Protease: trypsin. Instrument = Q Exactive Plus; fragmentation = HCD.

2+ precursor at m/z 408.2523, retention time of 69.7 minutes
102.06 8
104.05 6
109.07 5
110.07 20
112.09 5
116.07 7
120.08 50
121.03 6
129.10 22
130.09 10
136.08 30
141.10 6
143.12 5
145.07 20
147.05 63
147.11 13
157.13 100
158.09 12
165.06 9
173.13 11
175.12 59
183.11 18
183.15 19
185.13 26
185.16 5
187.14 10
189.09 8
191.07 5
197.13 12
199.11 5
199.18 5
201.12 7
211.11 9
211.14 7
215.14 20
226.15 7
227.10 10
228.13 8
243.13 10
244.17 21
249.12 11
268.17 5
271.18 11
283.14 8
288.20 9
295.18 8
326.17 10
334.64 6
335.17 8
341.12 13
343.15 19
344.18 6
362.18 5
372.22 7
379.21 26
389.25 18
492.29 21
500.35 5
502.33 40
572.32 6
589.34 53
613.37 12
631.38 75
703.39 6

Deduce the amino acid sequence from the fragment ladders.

The 2+ precursor at m/z 408.2523 corresponds to a neutral mass of 814.490 Da.

y series, reading in from the C-terminus, initial value water plus a proton (19.018):
y1 175.12: +156.10 = R
y2 288.20: +113.08 = L/I
y3 389.25: +101.05 = T
y4 502.33: +113.08 = L/I
y5 631.38: +129.05 = E
Gap between the last y ion and the whole peptide (MH+): 184.12 = a gap that may be A + L/I (this step gives no order)

Combined: {184.12}ELTLR. These steps give only the mass of each gap. L is written for L/I.

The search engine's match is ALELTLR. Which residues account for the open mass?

AL weighs 184.121, for the gap of 184.12.
Calculated mass 814.491 Da; observed 814.490 Da.

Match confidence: 99%
Assignments: 175.12 y1+ +R, 288.20 y2+ +L, 389.25 y3+ +T, 502.33 y4+ +L, 631.38 y5+ +E, 185.13 b2+ +AL, 158.09 y1-NH3+, 271.18 y2-NH3+, 372.22 y3-NH3+, 613.37 y5-H2O+, 157.13 a2+, 326.17 int ELT-H2O, 344.18 int ELT, 102.06 imm. E, 112.09 imm. R-NH3